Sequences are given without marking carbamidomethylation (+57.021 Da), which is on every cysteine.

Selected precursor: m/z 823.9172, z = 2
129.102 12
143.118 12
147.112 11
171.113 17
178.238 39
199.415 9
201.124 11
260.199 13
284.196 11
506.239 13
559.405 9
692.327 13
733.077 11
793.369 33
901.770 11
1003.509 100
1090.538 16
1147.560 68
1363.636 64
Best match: GLLSEGSPLTWEETK (confidence 0.99)
Modifications: none; Molecular formula: C73H115N17O26; Theoretical neutral mass: 1645.8199 Da; Explained intensity: 81%; Taxon: Trichoplusia ni; Precursor neutral mass: 1645.820 Da; Termini: one end was not made by the enzyme; Stretches of unproven order: G1-L2, S4-E5, P8-L9, E12-T14
Ion assignments:
- y1-H2O, 129.10
- a2, 143.12
- y1, 147.11
- b2, 171.11
- internal LS, 201.12
- b3, 284.20
- y4, 506.24
- y5, 692.33
- y6, 793.37
- y8, 1003.51
- y9, 1090.54
- y10, 1147.56
- y12, 1363.64

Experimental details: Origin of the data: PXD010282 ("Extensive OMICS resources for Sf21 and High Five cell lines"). Organisms in this study: Spodoptera frugiperda and Trichoplusia ni. Sample details: strain: High Five; material: cells; extract: tryptic peptides, high pH reversed-phase prefractionated; method: MaxQuant Andromeda peak list, HCD FTMS. Digestion of the proteins employed trypsin. Peaks come from MaxQuant's processed lists, in which most multiply charged fragments are given as 1+.